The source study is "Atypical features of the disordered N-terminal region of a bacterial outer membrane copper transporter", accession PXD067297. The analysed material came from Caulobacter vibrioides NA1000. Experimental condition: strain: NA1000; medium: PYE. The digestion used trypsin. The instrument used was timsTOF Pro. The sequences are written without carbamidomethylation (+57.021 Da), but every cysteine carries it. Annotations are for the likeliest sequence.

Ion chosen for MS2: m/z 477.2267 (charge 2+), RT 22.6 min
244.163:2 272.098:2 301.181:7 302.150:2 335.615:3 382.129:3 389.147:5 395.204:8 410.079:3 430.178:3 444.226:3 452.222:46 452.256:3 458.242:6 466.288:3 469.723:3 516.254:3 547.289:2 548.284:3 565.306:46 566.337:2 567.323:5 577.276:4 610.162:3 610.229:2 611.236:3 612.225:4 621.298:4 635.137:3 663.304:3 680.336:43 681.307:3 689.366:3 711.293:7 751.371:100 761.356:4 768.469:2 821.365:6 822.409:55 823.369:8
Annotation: 395.204 y3 +YGR | 452.222 y4 +G | 565.306 y5 +L | 680.336 y6 +D | 751.371 y7 +A | 822.409 y8 +A | 389.147 b4 | 548.284 y5-NH3 | 663.304 y6-NH3
Candidate sequences:
- MAADLGYGR | confident, 99%
Modified residues: none | Elemental formula: C40H64N12O13S | Error: -5.0 ppm | Intensity explained: 74% | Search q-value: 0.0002 | From protein: Universal stress protein family (CCNA_01519, A0A0H3C898) | Position in protein: 80-88 | Species: Caulobacter vibrioides | Neutral mass: 952.439 Da